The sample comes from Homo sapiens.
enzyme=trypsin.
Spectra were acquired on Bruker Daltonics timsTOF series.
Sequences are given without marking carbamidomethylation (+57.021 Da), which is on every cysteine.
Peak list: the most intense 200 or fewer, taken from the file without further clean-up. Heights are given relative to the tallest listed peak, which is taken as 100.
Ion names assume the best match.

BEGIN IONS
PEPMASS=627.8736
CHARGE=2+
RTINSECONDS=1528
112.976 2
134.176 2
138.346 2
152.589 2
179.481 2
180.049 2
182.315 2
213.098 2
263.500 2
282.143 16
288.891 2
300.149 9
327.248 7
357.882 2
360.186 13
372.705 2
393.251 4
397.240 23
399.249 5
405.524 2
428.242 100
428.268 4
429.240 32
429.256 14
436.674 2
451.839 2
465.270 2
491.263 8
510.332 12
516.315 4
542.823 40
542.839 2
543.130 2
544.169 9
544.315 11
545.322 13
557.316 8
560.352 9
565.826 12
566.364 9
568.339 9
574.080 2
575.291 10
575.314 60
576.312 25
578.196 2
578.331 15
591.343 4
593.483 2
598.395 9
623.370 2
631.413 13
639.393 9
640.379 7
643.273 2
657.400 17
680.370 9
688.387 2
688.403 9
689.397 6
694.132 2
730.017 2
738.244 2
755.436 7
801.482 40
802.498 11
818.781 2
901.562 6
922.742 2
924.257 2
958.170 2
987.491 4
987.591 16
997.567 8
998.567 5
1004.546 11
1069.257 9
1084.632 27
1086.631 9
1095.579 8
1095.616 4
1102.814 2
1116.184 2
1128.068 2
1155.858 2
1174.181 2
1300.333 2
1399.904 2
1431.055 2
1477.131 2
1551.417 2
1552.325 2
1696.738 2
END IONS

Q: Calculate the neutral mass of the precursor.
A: The value is 1253.733 Da, the product of (m/z − 1.00728) and 2.

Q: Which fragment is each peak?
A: y4 428.242, y5 +F 575.314, y6 +L 688.403, y7 +L 801.482, y9 +SV 987.591, y10 +P 1084.632, y10²⁺ 542.823, y11²⁺ +A 578.331, y5-H2O 557.316, internal PPS 282.143, internal PSVL 397.240, y5 iso1 576.312

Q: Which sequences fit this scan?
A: VAPSVLLFPPSK [very strong, 99%]